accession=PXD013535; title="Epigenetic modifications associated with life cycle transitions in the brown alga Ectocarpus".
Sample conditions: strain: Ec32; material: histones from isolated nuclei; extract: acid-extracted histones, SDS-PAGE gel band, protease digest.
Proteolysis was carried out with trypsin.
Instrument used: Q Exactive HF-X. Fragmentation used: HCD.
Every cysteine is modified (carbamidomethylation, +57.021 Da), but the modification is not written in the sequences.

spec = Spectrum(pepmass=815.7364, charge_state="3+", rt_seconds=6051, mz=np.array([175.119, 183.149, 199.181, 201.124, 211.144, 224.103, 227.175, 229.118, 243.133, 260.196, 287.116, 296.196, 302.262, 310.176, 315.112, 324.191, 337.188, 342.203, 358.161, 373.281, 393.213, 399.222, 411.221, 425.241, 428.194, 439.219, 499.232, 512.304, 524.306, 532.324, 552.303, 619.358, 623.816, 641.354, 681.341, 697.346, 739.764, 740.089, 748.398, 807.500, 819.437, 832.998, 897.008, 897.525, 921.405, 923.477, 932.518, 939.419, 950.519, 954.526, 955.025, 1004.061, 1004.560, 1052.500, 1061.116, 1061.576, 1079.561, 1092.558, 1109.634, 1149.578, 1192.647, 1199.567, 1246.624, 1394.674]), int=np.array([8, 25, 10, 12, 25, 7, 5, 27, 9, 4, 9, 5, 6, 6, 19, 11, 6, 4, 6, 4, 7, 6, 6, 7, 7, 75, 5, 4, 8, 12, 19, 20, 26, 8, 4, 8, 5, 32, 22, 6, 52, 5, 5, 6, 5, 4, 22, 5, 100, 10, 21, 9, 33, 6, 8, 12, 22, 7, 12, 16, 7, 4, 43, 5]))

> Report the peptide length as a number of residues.
Residues: 23.

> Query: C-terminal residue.
Residue: arginine (R).

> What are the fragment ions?
y1 175.12
y5 2+ 310.18
internal-PGC 315.11
internal-PGCI 428.19
internal-PGCIA 499.23
y4 532.32
y5 619.36
y11 2+ 623.82
y12 2+ 697.35
y6 748.40
y7 819.44
b10-H2O 921.41
y17-NH3 2+ 923.48
y8 932.52
b10 939.42
b11 1052.50
y9 1092.56
y10 1149.58
b12 1199.57
y11 1246.62

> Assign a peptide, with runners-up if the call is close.
1) YSSGGMVVSALFPGCIAESPLFR 99%

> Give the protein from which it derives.
protochlorophyllide reductase (POR, D8LBZ8), residues 284 to 306.

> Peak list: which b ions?
b10, b11 and b12.

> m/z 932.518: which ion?
m/z 932.518 corresponds to y8, i.e. the last 8 residues (IAESPLFR), charge 1+.

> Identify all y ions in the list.
y1, y4, y5, y6, y7, y8, y9, y10, y11 and y12.